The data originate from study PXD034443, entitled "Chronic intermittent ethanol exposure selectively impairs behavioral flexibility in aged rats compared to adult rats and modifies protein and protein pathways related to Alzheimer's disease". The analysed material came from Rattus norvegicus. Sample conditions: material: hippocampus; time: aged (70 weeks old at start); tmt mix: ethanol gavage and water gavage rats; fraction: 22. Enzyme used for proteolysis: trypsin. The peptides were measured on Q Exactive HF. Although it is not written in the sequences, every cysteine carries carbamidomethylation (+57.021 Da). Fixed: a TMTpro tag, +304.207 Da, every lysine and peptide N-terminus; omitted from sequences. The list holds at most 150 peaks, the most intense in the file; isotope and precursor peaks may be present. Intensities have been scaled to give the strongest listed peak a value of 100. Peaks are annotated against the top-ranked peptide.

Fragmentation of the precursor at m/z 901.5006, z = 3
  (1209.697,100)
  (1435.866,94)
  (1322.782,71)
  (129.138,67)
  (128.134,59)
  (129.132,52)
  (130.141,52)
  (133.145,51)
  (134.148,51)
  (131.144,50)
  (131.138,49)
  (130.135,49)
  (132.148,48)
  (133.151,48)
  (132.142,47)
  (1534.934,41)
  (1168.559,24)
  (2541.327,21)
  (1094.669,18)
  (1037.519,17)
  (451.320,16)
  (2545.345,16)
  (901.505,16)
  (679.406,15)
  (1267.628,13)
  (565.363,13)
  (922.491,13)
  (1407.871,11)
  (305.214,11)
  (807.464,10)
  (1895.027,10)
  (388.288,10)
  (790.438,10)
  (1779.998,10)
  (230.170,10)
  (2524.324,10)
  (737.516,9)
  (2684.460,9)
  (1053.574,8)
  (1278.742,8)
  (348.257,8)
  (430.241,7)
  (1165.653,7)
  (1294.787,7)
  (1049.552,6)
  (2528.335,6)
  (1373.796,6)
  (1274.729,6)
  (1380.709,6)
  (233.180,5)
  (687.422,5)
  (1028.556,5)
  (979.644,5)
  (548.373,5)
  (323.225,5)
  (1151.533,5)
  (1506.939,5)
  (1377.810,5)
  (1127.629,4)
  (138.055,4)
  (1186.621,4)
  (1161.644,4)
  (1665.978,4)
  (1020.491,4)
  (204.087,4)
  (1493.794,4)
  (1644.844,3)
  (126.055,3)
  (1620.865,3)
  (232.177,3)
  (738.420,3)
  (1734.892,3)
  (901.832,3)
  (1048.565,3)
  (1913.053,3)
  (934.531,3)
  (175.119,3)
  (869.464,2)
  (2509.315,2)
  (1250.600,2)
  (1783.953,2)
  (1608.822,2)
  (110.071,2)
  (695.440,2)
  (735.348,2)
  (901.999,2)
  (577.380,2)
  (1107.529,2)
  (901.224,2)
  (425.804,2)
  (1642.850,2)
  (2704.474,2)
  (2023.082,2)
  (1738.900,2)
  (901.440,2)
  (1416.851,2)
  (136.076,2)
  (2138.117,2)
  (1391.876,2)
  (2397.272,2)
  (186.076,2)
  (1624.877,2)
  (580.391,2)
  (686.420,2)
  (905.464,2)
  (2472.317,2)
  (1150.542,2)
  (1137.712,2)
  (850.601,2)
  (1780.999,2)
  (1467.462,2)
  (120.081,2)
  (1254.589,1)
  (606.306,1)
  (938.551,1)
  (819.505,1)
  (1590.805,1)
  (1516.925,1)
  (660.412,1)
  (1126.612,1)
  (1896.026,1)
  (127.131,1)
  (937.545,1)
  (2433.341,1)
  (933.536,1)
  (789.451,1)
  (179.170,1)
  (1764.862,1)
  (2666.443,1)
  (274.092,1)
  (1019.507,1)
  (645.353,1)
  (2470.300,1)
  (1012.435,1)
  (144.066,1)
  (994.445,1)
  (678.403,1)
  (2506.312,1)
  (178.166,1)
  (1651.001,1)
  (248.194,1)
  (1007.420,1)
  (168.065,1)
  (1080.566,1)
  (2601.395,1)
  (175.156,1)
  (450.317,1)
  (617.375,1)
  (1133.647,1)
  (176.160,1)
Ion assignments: 127.131: reporter, 128.134: reporter, 129.132: reporter, 129.138: reporter, 130.135: reporter, 130.141: reporter, 131.138: reporter, 131.144: reporter, 132.142: reporter, 132.148: reporter, 133.145: reporter, 133.151: reporter, 134.148: reporter, 305.214: whole tag, 425.804: b2 2+, 451.320: y1, 565.363: y2, 679.406: y3, 737.516: b1, 789.451: y4-H2O, 790.438: y4-NH3, 807.464: y4, 850.601: b2, 901.505: parent 3+, 901.832: parent 3+ M+1, 905.464: y5-NH3, 922.491: y5, 979.644: b3, 1019.507: y6-H2O, 1020.491: y6-NH3, 1037.519: y6, 1094.669: b4, 1150.542: y7-H2O, 1151.533: y7-NH3, 1168.559: y7, 1209.697: b5, 1250.600: y8-NH3, 1267.628: y8, 1294.787: a6, 1322.782: b6, 1380.709: y9, 1407.871: a7, 1435.866: b7, 1493.794: y10, 1506.939: a8, 1516.925: b8-H2O, 1534.934: b8, 1590.805: y11-H2O, 1608.822: y11, 1665.978: b9, 2138.117: b13
ID: KLEDDILVMDDQNNK
Chance of being right: 0.99
Modifications: only the fixed ones; Chemical formula: C98[13C]21H199N23[15N]6O38S; Calculated mass: 2701.4778 Da; Share of listed intensity explained: 78%; Cleavages seen: 14 of 14; Observed mass: 2701.480 Da; Residues the ladder does not order: none